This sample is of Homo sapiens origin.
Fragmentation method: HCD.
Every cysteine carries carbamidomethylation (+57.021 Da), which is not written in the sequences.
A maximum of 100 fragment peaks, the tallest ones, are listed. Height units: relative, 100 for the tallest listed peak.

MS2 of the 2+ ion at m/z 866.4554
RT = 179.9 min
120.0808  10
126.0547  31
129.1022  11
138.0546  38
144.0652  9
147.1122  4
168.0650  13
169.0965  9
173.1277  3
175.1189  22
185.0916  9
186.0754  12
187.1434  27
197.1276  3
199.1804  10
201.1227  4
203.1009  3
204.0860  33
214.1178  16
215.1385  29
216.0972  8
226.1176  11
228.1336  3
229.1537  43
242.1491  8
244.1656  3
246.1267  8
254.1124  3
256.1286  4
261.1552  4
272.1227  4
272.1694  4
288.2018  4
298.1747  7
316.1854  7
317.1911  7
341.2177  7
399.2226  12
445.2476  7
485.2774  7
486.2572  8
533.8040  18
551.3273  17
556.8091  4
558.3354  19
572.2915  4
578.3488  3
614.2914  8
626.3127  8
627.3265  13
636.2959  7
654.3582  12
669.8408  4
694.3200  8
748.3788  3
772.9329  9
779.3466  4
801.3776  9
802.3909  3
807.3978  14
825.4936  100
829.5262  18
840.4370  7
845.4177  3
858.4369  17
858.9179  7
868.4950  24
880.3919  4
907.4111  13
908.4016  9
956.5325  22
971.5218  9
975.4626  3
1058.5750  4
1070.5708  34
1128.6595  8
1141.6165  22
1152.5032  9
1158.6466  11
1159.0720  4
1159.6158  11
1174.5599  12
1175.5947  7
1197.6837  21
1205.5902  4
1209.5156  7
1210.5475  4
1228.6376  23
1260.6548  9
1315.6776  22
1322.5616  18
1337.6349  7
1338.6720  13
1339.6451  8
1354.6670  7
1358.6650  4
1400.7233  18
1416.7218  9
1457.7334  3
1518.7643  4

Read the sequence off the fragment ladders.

In neutral form, the 2+ precursor at m/z 866.4554 has a mass of 1730.896 Da.

The y ladder begins at 19.018 (water plus a proton) and is read from the C-terminus:
y1 175.1189: +156.1011 = R
y3 317.1911: +142.0722 = a mass that would fit A + A
y4 445.2476: +128.0565 = Q
y5 558.3354: +113.0878 = L/I
y 825.4936: +267.1582 = an unread stretch
y 956.5325: +131.0389 = M
y 1070.5708: +114.0383 = N
y 1141.6165: +71.0457 = A
y 1228.6376: +87.0211 = S
y 1315.6776: +87.0400 = S
y 1416.7218: +101.0442 = T
Whole peptide (MH+) minus the last y ion: 315.18 = an unread stretch

b fragments, read from the N-terminus, starting with one proton (1.007):
b2 215.1385: +214.1312 = perhaps L/I + T (order unknown)
b3 316.1854: +101.0469 = T
b 907.4111: +591.2257 = an unread stretch
b 1174.5599: +267.1488 = an unread stretch

Partial sequence: <214.1312>TTSSANM<267.1488>LQ<142.0722>R. Mass does not tell L from I, so L stands for either.

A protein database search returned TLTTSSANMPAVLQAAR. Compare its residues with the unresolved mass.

The gap of 214.1312 is TL, calculated 214.132.
The gap of 267.1488 is PAV, calculated 267.158.
The gap of 142.0722 is AA, calculated 142.074.
Total: 1730.899 Da calculated, 1730.896 Da from the precursor.

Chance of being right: 99%
Fragment ions: 825.49 (y8); 1070.57 (y10); 215.14 (b2); 187.14 (a2); 1228.64 (y12); 175.12 (y1); 1141.62 (y11); 956.53 (y9); 1315.68 (y13); 558.34 (y5); 907.41 (b9); 1174.56 (b12); 399.22 (b4-H2O); 1416.72 (y14); 486.26 (b5-H2O); 341.22 (int(VLQ)); 317.19 (y3); 445.25 (y4); 316.19 (b3); 298.17 (b3-H2O); 197.13 (b2-H2O)